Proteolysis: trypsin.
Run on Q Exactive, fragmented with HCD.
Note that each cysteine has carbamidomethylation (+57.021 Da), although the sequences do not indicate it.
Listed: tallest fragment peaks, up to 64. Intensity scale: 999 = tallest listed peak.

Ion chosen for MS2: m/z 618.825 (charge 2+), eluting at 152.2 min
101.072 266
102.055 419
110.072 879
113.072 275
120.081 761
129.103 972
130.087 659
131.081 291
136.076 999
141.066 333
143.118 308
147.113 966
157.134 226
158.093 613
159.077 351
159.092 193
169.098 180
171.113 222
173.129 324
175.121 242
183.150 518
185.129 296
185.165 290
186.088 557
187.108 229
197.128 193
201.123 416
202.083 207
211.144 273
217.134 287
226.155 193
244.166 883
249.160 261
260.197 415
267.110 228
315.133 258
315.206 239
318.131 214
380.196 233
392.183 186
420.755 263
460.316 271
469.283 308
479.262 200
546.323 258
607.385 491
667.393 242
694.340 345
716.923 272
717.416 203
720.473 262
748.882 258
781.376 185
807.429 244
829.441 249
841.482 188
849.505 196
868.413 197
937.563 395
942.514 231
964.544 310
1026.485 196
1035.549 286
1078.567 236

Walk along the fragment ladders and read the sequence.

The 2+ precursor ion, m/z 618.825, has neutral mass 1235.635 Da.

y ladder, starting at 19.018 for water plus a proton, read from the C-terminus:
y1 147.113: +128.095 = K
y2 260.197: +113.084 = L/I
y4 460.316: +200.119 = a gap (could be L/I + S, or T + V, in either order)
y5 607.385: +147.069 = F
y6 720.473: +113.088 = L/I
y7 849.505: +129.032 = E
y8 964.544: +115.039 = D
y9 1078.567: +114.023 = N
From the last y ion up to MH+: 158.08 = a gap (could be A + S, or G + T, in either order)

That gives [gap 158.08]NDELF[gap 200.119]LK; these steps do not settle the rest. Leu and Ile weigh the same, so both are written L.

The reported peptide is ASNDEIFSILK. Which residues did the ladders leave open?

158.08 Da is AS, whose residues add up to 158.069.
200.119 Da is SI, whose residues add up to 200.116.
The whole peptide comes to 1235.640 Da, against 1235.635 measured.

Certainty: 99%
Labelled peaks:
102.055,imm. E
120.081,imm. F
129.103,y1-H2O
130.087,y1-NH3
131.081,a2
141.066,b2-H2O
147.113,y1
159.077,b2
260.197,y2
460.316,y4
607.385,y5
720.473,y6
849.505,y7
964.544,y8
1078.567,y9